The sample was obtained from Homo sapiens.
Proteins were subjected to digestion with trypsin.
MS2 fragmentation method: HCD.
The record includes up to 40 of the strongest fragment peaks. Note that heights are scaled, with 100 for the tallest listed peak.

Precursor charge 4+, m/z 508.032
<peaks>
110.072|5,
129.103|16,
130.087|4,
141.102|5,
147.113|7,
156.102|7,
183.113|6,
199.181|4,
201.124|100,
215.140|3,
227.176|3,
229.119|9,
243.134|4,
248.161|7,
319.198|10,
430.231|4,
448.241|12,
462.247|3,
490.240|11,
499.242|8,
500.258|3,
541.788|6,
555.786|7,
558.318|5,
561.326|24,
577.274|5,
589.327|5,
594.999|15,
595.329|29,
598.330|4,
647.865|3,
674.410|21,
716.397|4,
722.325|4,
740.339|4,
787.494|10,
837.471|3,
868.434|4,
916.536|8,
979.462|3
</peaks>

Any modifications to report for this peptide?
No, nothing to report.

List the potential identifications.
DIQGALHSYKEIIIEATK
Conf.: 0.99

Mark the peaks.
110.072 Imm-H | 129.103 y1-H2O | 130.087 y1-NH3 | 147.113 y1 | 199.181 int II-CO | 201.124 a2 | 215.140 int EI-CO | 227.176 int II | 229.119 b2 | 243.134 int EI | 248.161 y2 | 319.198 y3 | 430.231 y4-H2O | 448.241 y4 | 558.318 y15+++ | 561.326 y5 | 647.865 y11++ | 674.410 y6 | 716.397 y12++ | 787.494 y7 | 916.536 y8

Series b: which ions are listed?
b2.